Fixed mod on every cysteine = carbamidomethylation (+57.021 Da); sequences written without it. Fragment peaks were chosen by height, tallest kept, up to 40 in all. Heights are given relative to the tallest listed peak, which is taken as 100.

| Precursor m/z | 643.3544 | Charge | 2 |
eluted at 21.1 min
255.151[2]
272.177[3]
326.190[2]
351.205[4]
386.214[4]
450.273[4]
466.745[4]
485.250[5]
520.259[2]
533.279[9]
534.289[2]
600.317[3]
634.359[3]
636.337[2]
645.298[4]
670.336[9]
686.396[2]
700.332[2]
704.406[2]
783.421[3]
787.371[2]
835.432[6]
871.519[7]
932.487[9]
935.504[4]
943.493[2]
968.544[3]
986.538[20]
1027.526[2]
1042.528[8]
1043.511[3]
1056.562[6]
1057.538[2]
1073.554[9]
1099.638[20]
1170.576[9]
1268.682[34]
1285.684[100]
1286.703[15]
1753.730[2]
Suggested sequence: WLDGKHVVFGK (confidence 0.99)
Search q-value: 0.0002
Observed mass: 1284.694 Da
Peptide ends: one end was not made by the enzyme
Peak assignments:
- a2, 272.177
- y3, 351.205
- y4, 450.273
- b9-17(2+), 533.279
- b5, 600.317
- precursor-18(2+), 634.359
- y6, 686.396
- y8, 871.519
- b8, 935.504
- y9-18, 968.544
- y9, 986.538
- y10, 1099.638

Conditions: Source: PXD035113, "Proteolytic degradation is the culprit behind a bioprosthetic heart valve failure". Taxon: Homo sapiens. The proteins underwent trypsin digestion. These spectra were measured on maXis.